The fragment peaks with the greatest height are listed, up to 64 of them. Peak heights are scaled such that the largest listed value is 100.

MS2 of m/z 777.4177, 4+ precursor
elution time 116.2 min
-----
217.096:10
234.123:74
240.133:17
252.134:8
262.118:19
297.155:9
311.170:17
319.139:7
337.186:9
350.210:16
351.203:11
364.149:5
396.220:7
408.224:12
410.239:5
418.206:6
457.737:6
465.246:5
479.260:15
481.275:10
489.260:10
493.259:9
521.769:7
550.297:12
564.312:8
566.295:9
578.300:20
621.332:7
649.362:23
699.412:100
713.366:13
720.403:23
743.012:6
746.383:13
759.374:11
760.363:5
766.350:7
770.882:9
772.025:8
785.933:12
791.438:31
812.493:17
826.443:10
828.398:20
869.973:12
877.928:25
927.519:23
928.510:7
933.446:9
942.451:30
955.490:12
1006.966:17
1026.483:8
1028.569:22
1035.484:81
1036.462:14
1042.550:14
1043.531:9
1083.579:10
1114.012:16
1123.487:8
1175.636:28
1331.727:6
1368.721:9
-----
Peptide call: AAPAPAAAVAPPGPSAAPAPAAGVFTDIPISNIR
Reliability: 99%
Close rivals: none
Elemental formula: C141H224N38O41
Bonds covered: 16 of 33
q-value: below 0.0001
From protein: Acetyltransferase component of pyruvate dehydrogenase complex (Dlat, G3H2H5)
Residues: 395-428
Neutral mass: 3105.642 Da
Order not shown by the fragments: A1-P3, P11-A17, P18-A19, P20-A22, G23-V24, P29-R34
Explained peaks: 240.133 [b3], 252.134 [int PPG], 297.155 [int PAAG], 311.170 [b4], 337.186 [int APAP], 350.210 [y6++], 364.149 [int FTD], 396.220 [int PAAGV], 408.224 [b5], 410.239 [int PAAAV], 465.246 [int PAPAAG], 479.260 [b6], 481.275 [int PAAAVA], 550.297 [b7], 621.332 [b8], 699.412 [y6], 720.403 [b9], 785.933 [y15++], 791.438 [b10], 812.493 [y7], 869.973 [y17++], 927.519 [y8], 1028.569 [y9], 1175.636 [y10], 1331.727 [y12], 1368.721 [b17]
Likely co-fragmented peptide: NFGEEVDDDNLKELFSQFGK (3+), giving 262.118 [b2], 319.139 [b3], 351.203 [y3], 566.295 [y5], 826.443 [y7], 955.490 [y8], 1083.579 [y9]

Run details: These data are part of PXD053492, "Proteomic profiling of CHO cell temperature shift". Organism(s): Cricetulus griseus. Cleavage enzyme: trypsin. The measurements used Orbitrap Eclipse as the mass spectrometer and HCD for fragmentation.